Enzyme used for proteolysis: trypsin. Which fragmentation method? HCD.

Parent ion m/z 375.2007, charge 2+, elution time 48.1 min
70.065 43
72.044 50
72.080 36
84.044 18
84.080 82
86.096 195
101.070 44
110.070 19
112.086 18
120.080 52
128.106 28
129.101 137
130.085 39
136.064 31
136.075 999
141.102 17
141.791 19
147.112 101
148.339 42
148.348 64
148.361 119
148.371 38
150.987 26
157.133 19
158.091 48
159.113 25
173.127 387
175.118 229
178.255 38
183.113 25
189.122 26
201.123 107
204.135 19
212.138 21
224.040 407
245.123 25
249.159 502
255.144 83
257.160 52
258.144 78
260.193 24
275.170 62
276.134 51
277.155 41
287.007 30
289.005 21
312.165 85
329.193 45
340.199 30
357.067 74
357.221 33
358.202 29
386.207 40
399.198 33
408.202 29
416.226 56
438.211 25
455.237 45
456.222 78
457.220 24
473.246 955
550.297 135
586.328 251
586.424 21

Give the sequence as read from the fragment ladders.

For the precursor at m/z 375.2007 in charge state 2+, the neutral mass is 748.387 Da.

y series | from C-terminus | start H2O + H+ (19.018):
y1 175.118: +156.100 = R
y3 329.193: +154.075 = perhaps G + P (order unknown)
y4 416.226: +87.033 = S
y5 473.246: +57.020 = G
y6 586.328: +113.082 = L/I
End of the y ladder to MH+: 163.07 = Y

Sequence with mass gaps: YLGS<gap 154.075>R. Leu and Ile weigh the same, so both are written L.

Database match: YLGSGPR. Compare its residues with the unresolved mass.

154.075: GP, 154.074 by calculation
Total: 748.387 Da calculated, 748.387 Da from the precursor.

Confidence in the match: 99%
Identified fragments:
Imm-P: 70.07
Imm-L/I: 86.10
Imm-R-NH3: 112.09
Imm-Y: 136.08
y1-NH3: 158.09
y1: 175.12
a2: 249.16
y2-NH3: 255.14
LGS internal: 258.14
b2: 277.16
y3-NH3: 312.17
y3: 329.19
y4-NH3: 399.20
y4: 416.23
y5-H2O: 455.24
y5-NH3: 456.22
y5: 473.25
y6: 586.33